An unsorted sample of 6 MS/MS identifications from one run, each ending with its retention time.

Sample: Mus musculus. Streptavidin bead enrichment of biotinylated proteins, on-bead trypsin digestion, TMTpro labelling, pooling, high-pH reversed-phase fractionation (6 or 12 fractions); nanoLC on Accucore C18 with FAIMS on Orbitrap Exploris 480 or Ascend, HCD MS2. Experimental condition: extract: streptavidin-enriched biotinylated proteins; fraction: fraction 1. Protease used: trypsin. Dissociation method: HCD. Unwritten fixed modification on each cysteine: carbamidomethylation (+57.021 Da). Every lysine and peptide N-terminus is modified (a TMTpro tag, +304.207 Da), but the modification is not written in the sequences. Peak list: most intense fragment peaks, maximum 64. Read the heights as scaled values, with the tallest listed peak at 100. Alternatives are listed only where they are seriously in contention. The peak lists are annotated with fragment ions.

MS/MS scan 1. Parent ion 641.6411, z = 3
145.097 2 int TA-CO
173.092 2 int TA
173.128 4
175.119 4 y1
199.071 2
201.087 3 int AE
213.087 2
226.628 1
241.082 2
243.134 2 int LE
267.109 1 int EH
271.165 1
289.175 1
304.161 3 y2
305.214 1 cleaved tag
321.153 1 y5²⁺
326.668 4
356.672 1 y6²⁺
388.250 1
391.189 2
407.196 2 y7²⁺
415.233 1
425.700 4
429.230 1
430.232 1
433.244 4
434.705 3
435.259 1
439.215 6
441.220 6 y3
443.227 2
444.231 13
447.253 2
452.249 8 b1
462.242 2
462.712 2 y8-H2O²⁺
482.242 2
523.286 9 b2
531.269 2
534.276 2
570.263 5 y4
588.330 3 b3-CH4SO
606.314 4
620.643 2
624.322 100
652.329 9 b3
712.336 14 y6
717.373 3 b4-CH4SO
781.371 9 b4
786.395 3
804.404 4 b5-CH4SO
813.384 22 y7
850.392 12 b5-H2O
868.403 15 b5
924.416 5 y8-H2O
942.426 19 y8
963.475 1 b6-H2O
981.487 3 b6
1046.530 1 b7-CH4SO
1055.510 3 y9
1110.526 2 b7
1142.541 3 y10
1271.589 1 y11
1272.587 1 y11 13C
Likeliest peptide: M(ox)AEESLETAAEHER
Confidence: very high
Not ruled out: none
Retention time: 38.3 min

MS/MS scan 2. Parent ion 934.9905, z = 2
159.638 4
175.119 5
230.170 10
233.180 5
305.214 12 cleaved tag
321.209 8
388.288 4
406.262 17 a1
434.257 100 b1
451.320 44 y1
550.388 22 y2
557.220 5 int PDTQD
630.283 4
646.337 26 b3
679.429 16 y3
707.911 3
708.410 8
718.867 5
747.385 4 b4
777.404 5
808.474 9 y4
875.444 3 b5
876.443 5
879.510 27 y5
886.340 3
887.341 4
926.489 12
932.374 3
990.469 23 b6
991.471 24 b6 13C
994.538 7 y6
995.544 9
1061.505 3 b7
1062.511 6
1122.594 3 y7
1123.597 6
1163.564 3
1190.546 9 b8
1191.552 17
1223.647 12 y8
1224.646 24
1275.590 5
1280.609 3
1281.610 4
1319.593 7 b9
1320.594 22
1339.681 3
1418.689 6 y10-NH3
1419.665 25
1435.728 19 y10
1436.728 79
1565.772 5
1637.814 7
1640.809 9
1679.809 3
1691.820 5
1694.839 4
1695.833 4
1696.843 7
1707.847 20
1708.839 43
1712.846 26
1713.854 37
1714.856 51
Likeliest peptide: EPDTQDAEEVK
Confidence: very high
Not ruled out: none
Retention time: 34.9 min

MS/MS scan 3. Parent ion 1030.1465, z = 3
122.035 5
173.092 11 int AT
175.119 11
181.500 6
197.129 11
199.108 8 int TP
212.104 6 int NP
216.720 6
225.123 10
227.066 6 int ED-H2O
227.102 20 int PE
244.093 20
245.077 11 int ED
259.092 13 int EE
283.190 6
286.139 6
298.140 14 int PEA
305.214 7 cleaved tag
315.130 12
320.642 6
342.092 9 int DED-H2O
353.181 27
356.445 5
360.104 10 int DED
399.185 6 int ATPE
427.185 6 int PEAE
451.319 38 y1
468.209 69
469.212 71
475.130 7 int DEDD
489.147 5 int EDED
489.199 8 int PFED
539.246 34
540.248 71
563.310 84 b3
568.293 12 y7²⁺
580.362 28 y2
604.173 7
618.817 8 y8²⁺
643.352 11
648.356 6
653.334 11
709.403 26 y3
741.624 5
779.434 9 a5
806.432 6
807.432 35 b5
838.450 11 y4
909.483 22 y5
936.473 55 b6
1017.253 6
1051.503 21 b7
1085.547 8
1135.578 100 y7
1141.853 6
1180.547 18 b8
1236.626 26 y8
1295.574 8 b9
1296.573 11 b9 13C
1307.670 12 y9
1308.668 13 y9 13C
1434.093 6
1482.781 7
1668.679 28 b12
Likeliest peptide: GSNPFEDEDDEELATPEAEEEK
Confidence: very high
Not ruled out: none
Retention time: 66.5 min

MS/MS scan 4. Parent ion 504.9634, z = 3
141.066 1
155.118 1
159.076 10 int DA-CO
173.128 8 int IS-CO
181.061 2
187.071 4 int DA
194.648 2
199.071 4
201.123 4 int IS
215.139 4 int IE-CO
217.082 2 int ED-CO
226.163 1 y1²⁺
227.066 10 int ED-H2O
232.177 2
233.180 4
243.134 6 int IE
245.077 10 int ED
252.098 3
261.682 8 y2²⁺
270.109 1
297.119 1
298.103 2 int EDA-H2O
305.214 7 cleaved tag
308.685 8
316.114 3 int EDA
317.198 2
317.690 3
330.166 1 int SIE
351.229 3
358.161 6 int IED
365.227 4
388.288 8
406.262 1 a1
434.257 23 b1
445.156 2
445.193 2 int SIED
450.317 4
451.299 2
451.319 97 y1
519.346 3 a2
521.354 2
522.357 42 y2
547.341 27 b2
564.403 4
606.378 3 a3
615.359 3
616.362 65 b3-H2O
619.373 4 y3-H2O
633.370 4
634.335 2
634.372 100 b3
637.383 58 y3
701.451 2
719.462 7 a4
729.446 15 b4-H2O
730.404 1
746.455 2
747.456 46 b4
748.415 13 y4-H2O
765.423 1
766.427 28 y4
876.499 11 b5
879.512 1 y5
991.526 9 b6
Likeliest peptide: EISIEDAK
Confidence: very high
Not ruled out: none
Retention time: 54.5 min

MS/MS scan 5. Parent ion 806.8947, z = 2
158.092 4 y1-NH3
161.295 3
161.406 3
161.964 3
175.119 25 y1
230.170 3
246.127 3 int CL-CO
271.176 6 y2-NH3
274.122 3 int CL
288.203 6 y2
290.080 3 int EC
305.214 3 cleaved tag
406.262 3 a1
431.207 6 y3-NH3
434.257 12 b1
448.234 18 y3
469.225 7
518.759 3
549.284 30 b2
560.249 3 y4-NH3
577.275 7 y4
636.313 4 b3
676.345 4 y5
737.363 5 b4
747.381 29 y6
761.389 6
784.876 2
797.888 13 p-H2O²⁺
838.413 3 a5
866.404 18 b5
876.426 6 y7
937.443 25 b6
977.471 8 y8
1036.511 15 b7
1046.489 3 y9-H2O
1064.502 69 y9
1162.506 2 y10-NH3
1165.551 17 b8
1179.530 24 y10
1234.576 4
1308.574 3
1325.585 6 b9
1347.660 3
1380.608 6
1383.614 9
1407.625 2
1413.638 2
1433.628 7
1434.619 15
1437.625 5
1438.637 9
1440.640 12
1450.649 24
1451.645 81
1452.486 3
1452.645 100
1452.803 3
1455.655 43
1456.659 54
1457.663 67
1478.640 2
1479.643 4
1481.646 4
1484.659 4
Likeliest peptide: EDSTEAVECLR
Confidence: very high
Not ruled out: none
Retention time: 36.7 min

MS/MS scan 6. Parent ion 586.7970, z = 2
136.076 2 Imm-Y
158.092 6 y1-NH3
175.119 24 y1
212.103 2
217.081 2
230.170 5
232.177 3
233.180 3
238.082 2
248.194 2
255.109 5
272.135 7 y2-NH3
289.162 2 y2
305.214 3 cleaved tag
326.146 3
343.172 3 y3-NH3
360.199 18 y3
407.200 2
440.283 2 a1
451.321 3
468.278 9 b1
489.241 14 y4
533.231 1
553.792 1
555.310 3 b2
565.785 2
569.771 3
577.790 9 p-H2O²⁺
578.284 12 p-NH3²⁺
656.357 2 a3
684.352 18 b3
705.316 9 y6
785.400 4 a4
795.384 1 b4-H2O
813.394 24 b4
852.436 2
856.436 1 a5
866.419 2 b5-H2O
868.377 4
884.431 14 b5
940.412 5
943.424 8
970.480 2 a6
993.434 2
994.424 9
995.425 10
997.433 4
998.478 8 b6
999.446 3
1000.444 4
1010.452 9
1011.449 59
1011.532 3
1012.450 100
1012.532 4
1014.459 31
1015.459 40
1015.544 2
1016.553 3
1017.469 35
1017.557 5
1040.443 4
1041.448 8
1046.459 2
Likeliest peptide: YSEEANR
Confidence: very high
Not ruled out: none
Retention time: 8.0 min